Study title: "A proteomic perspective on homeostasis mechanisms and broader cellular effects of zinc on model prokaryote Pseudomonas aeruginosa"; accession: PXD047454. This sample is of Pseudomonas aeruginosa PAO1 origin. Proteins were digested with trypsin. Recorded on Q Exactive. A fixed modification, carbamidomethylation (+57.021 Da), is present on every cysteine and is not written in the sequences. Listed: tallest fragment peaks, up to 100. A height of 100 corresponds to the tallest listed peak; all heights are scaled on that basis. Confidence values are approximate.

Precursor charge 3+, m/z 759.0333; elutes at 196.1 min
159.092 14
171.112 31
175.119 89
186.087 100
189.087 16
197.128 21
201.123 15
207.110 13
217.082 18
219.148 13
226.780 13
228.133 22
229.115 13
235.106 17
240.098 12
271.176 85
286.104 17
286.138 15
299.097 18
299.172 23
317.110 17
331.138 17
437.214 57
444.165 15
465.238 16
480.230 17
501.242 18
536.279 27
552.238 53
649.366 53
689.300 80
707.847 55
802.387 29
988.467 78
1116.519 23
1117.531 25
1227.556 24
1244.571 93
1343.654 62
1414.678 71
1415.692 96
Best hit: GAGLDGGSFVAVQQWLHDFDR
Confidence in the match: 99%
Mods: none
Elemental formula: C102H147N29O31
Mass error: -1.6 ppm
Explained intensity: 78%
Bond coverage: 12 of 20
Taxon: Pseudomonas aeruginosa
Neutral mass: 2274.078 Da
Residues the ladder does not order: G1-G3, D5-V10, F19-D20
Ion assignments:
  186.087 b3
  1415.692 y11 M+1
  1244.571 y9
  175.119 y1
  271.176 a4
  689.300 y5
  988.467 y7
  1414.678 y11
  1343.654 y10
  437.214 y3
  707.847 y11^2
  552.238 y4
  171.112 GL internal
  802.387 y6
  1117.531 y8 M+1
  1227.556 y9-NH3
  1116.519 y8
  299.172 b4
  228.133 VQ internal
  317.110 DGGS internal
  235.106 SF internal
  286.138 GLD internal
  159.092 imm W